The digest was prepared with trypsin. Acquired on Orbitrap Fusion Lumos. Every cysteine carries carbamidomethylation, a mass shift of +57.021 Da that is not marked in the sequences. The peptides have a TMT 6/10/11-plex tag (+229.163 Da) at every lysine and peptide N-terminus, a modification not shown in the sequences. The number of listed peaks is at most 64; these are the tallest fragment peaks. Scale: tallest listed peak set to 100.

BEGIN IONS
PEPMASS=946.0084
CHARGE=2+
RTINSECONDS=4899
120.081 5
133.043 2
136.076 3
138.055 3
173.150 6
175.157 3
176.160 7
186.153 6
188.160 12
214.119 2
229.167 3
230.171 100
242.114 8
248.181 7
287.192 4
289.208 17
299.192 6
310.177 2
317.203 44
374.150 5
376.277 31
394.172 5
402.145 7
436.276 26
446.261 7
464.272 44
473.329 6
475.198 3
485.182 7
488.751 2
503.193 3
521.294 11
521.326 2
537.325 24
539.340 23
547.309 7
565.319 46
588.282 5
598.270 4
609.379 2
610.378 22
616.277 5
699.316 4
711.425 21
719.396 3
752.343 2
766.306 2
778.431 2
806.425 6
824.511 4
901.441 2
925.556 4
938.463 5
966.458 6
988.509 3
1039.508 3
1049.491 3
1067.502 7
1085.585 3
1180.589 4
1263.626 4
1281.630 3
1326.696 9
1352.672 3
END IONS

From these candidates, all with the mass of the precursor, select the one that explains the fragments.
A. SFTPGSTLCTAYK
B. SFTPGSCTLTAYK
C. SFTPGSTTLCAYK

B fits best. Counting the matched b and y ions gives 14 for A, 18 for B and 12 for C.

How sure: secure
Fragment ions:
120.08 imm. F
133.04 imm. C(cam)
136.08 imm. Y
230.17 intact tag
242.11 int(PGS)
289.21 a(1)
317.20 b(1)
376.28 y(1)
402.15 int(PGSC)
436.28 a(2)
446.26 b(2)-H2O
464.27 b(2)
503.19 int(PGSCT)
521.33 y(2)-H2O
537.33 a(3)
539.34 y(2)
547.31 b(3)-H2O
565.32 b(3)
610.38 y(3)
616.28 int(PGSCTL)
711.43 y(4)
719.40 b(5)
778.43 a(6)
806.43 b(6)
824.51 y(5)
925.56 y(6)
938.46 a(7)
966.46 b(7)
1039.51 a(8)
1049.49 b(8)-H2O
1067.50 b(8)
1085.59 y(7)
1180.59 b(9)
1263.63 b(10)-H2O
1281.63 b(10)
1326.70 y(10)
1352.67 b(11)